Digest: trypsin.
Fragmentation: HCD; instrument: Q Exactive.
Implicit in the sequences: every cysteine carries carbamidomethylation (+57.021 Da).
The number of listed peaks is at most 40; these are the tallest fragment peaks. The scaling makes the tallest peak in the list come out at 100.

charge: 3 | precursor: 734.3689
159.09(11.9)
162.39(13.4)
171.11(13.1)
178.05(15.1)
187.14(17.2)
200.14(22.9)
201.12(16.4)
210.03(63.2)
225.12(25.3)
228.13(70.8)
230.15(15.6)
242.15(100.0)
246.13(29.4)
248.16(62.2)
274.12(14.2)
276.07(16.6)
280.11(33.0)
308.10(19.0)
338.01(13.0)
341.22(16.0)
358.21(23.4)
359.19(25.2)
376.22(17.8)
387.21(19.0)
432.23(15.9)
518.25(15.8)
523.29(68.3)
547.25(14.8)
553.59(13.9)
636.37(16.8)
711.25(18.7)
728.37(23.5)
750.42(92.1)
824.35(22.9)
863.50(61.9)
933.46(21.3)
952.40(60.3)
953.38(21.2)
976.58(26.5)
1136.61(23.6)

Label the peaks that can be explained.
y2 +TK = 248.16, y3 +Q = 376.22, y4 +F = 523.29, y5 +L = 636.37, y6 +N = 750.42, y7 +L = 863.50, y8 +I = 976.58, y9 +C = 1136.61, b2 +LQ = 242.15, b7 = 952.40, y2-H2O = 230.15, y3-H2O = 358.21, y3-NH3 = 359.19, b2-NH3 = 225.12, p-H2O+++ = 728.37, internal LN-CO = 200.14, internal LN = 228.13, internal IC-CO = 246.13, internal IC = 274.12, internal CD = 276.07, internal CF-CO = 280.11, internal CF = 308.10, internal ILN = 341.22, internal ICI = 387.21

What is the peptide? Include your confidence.
* LQCFKCDICILNLFQTK (99%)

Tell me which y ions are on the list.
y2, y3, y4, y5, y6, y7, y8 and y9.

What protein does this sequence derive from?
Sperm acrosome membrane-associated protein 4 (LOC106588217, A0ABM3E376), residues 21 to 37.

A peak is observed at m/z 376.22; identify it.
m/z 376.22 = y3; the last 3 residues (QTK), charge 1+.